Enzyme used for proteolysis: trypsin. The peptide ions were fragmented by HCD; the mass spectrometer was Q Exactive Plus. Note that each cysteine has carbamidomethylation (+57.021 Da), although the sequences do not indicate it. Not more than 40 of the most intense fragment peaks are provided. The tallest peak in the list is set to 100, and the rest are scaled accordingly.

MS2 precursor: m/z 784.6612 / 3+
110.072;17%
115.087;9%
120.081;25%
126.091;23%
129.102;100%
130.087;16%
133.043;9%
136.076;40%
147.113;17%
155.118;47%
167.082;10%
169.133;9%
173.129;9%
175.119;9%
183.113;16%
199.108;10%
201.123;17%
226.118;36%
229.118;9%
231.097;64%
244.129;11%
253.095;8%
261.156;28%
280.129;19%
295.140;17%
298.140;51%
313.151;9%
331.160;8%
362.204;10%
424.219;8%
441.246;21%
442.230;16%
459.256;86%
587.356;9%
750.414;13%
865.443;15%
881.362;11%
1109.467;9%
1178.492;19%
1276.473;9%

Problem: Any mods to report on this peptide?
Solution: Yes. Mods: phosphorylation on S1 and phosphorylation on S7.

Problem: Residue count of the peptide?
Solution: 18 residues in total.

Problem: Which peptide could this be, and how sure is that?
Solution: S[Phospho]LDFFRS[Phospho]MDDIDYKPTNK
Confidence: 0.99

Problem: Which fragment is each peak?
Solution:
imm(F): 120.08
y1-H2O: 129.10
y1-NH3: 130.09
imm(Y): 136.08
y1: 147.11
b2-H3PO4: 183.11
int. PT: 199.11
int. LD-CO: 201.12
int. LD: 229.12
y2-NH3: 244.13
a2: 253.10
y2: 261.16
int. PTN-H2O: 295.14
b3-H3PO4: 298.14
int. PTN: 313.15
y3: 362.20
y7-H2O++: 424.22
y4-H2O: 441.25
y4-NH3: 442.23
y4: 459.26
y5: 587.36
y6: 750.41
y7: 865.44
b10-H3PO4: 1276.47

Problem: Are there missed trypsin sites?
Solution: Uncut after R6; total 1.

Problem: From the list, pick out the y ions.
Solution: y1, y2, y3, y4, y5, y6 and y7.